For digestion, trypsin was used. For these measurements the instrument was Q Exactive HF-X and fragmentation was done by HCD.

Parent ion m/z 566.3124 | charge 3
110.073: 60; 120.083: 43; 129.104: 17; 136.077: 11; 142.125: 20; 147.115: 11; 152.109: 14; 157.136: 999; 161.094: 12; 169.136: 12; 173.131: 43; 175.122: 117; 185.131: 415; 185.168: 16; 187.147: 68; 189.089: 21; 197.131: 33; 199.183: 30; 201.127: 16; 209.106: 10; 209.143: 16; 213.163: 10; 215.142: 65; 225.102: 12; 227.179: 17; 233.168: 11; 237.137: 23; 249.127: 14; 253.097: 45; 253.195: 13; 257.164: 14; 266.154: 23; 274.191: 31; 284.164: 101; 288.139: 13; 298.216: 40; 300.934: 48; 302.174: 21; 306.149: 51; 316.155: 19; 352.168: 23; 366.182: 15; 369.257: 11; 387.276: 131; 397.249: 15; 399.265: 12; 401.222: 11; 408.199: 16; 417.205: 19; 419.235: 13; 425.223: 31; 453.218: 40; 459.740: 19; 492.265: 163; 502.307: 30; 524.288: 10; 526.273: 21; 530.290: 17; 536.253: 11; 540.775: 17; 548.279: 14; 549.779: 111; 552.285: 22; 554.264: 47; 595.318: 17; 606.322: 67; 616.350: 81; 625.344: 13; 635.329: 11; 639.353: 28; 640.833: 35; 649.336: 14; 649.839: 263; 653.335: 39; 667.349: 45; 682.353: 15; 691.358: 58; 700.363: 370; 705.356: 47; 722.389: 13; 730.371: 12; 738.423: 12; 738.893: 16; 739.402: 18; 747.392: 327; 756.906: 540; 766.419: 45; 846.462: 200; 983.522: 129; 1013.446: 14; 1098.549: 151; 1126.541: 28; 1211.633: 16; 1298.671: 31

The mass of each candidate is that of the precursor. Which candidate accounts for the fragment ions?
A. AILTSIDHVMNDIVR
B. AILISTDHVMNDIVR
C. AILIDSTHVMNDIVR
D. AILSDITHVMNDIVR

Option A: AILTSIDHVMNDIVR. Compare the matched b and y ions: 20 for A, 15 for B, 13 for C and 13 for D.

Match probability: 99%
Assignments:
immonium H	110.073
a2	157.136
int TS-28	161.094
int SI-28	173.131
y1	175.122
b2	185.131
int IV-28	185.168
int LT-28	187.147
int TS	189.089
int LT-18	197.131
int IL-28	199.183
int SI	201.127
int HV-28	209.143
int IV	213.163
int LT	215.142
int DH-28	225.102
int IL	227.179
int HV	237.137
int DH	253.097
y2-17	257.164
y2	274.191
int LTS-18	284.164
b3	298.216
int LTS	302.174
int SID	316.155
int DHV	352.168
int IDH	366.182
y3	387.276
b4	399.265
int TSID	417.205
int SIDH	453.218
y8(2+)	492.265
y4	502.307
y9-18(2+)	540.775
y9(2+)	549.779
y10(2+)	606.322
y5	616.350
y11-18(2+)	640.833
y11(2+)	649.839
y12-18(2+)	691.358
y12(2+)	700.363
y6-17	730.371
y6	747.392
y13(2+)	756.906
y7	846.462
y8	983.522
y9	1098.549
y10	1211.633
y11	1298.671